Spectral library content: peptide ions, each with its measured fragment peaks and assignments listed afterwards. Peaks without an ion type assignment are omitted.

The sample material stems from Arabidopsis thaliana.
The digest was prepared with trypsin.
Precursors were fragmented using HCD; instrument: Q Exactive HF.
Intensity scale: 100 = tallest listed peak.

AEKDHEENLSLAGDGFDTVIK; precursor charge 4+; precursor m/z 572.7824
102.055 11 imm E
110.072 15 imm H
120.081 100 imm F
129.066 14 int AG
129.102 28 y1-18
130.087 25 y1-17
145.061 14 int GD-28
147.113 47 y1
173.056 15 int GD
173.092 25 a2
173.129 14 int LS-28
185.129 6 int LA
201.087 25 b2
201.123 17 int LS
244.093 16 int EN
260.197 40 y2
298.140 13 int DTV-18
316.151 12 int DTV
359.265 13 y3
460.314 30 y4
477.201 20 b8^2+
533.745 36 b9^2+
563.259 12 b5-18
568.255 50 b10-18^2+
575.340 94 y5
577.258 53 b10^2+
624.799 20 b11-18^2+
633.803 27 b11^2+
722.407 30 y6
779.430 52 y7
894.456 16 y8
933.461 19 y9-18
951.478 46 y9
1004.509 5 y10-18
1135.504 12 b10-18
1153.510 11 b10
ID confidence: near certain, 99%

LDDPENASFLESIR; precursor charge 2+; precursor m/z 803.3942
102.056 9 imm E
120.081 44 imm F
175.119 40 y1
201.124 14 a2
227.102 27 int PE
229.120 8 b2
288.205 10 y2
341.144 27 int PEN
344.146 31 b3
375.234 26 y3
412.181 9 int PENA
504.278 29 y4
617.360 25 y5
623.309 7 y11-17^2+
631.825 62 y11^2+
689.339 14 y12^2+
738.308 8 b7-17
755.312 12 b7
764.426 14 y6
851.463 100 y7
922.502 47 y8
1036.544 52 y9
1165.579 28 y10
1262.632 33 y11
ID confidence: near certain, 99%

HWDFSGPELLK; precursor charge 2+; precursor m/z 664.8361
110.072 100 imm H
120.081 24 imm F
129.102 56 y1-18
130.086 16 y1-17
147.113 30 y1
159.092 14 imm W
227.103 5 int PE
260.197 24 y2
296.151 51 a2
302.114 12 int WD
324.146 59 b2
373.281 9 y3
439.175 11 b3
478.700 12 b8^2+
655.825 5 p-18^2+
730.295 14 b6
743.429 14 y7
890.499 14 y8
956.394 30 b8
1005.525 56 y9
1069.475 22 b9
1182.556 5 b10
1191.610 41 y10
ID confidence: near certain, 99%